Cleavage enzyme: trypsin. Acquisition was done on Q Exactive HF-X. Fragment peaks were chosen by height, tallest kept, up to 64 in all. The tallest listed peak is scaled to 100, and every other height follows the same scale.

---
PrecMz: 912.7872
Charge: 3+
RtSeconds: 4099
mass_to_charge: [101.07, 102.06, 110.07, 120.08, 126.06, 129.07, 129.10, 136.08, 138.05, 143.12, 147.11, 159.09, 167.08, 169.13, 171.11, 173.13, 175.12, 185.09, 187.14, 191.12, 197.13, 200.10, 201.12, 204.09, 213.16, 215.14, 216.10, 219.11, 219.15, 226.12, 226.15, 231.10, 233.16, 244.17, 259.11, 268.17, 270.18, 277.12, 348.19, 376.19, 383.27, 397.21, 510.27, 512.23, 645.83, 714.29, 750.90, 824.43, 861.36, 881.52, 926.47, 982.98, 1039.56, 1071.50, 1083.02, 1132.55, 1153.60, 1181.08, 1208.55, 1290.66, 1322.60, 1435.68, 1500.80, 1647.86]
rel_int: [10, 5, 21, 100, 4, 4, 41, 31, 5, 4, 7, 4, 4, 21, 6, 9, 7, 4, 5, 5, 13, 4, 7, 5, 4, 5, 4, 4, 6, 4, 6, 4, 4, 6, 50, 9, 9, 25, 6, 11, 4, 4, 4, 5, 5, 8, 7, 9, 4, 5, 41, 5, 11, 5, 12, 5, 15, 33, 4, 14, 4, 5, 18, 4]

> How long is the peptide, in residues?
Number of residues: 24.

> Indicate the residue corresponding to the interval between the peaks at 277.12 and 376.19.
The gap equals 99.07 and corresponds to valine (V), which has a residue mass of 99.07.

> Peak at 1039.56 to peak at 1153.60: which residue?
Observed difference: 114.04. Matching residue: asparagine (N). Residue mass: 114.04.

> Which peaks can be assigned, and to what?
175.12 y1 | 510.27 y4 | 926.47 y8 | 1039.56 y9 | 1153.60 y10 | 1290.66 y11 | 645.83 y11++ | 1500.80 y13 | 750.90 y13++ | 1647.86 y14 | 824.43 y14++ | 982.98 y17++ | 1083.02 y19++ | 1132.55 y20++ | 1181.08 y21++ | 277.12 b2 | 376.19 b3 | 259.11 b2-H2O | 102.06 a1 | 348.19 a3 | 143.12 internal VA-CO | 169.13 internal VP-CO | 171.11 internal VA | 197.13 internal VP | 268.17 internal PVA | 397.21 internal PVAE | 512.23 internal PVAED | 110.07 H immonium | 120.08 F immonium | 136.08 Y immonium

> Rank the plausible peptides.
{"[Acetyl]-SFVPVAEDSDFPIHNLPYGVFSTR": "high, 99%"}

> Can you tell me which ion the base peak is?
The peak at m/z 120.08 is F immonium: the immonium ion of phenylalanine.

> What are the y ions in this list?
y1, y4, y8, y9, y10, y11, y13, y14, y17, y19, y20 and y21.